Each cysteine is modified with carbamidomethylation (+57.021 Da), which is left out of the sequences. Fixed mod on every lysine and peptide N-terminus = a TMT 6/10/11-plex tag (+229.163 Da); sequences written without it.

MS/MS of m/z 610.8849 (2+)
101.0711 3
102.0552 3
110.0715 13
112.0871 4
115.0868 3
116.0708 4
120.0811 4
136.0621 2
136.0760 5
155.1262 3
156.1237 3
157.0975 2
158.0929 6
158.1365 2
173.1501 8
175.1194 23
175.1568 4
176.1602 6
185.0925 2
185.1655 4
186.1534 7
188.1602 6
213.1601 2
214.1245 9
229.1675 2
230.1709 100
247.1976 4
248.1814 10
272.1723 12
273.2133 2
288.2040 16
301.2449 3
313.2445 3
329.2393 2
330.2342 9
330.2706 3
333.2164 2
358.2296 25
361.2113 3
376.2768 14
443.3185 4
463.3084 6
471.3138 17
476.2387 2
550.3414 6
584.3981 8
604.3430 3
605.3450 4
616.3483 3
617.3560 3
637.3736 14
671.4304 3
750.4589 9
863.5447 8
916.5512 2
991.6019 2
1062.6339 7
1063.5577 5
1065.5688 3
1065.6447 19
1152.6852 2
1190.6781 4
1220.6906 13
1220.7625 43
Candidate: QLLSSSK
Probability correct: 50%
Lower-ranked matches: QIISSSK (50%)
I/L variants: identical fragment masses.
Precursor neutral mass: 1219.755 Da
Ions assigned for the leading candidate:
  376.2768 y1+
  463.3084 y2+
  550.3414 y3+
  637.3736 y4+
  750.4589 y5+
  863.5447 y6+
  358.2296 b1+
  471.3138 b2+
  584.3981 b3+
  671.4304 b4+
  330.2342 a1+
  443.3185 a2+
  1220.7625 prec+
  101.0711 imm Q
  230.1709 cleaved tag

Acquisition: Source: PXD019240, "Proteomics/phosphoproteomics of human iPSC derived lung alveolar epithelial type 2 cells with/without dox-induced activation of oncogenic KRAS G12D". Organism of origin: Homo sapiens. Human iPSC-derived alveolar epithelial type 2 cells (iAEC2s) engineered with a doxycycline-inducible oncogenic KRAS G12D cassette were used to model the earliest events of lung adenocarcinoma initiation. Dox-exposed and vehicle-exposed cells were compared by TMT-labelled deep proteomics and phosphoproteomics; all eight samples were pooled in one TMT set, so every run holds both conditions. The sample: strain: iPSC line with NKX2-1 GFP and SFTPC tdTomato reporters; material: iPSC-derived alveolar epithelial type 2 cells; genotype: doxycycline-inducible KRAS G12D in AAVS1; extract: whole proteome; tmt mix: doxycycline vs vehicle. Peptides were produced with trypsin as the protease. Analysis was carried out on Q Exactive HF-X. Multiply charged fragments may be listed at their singly charged m/z, since the data were charge-deconvoluted.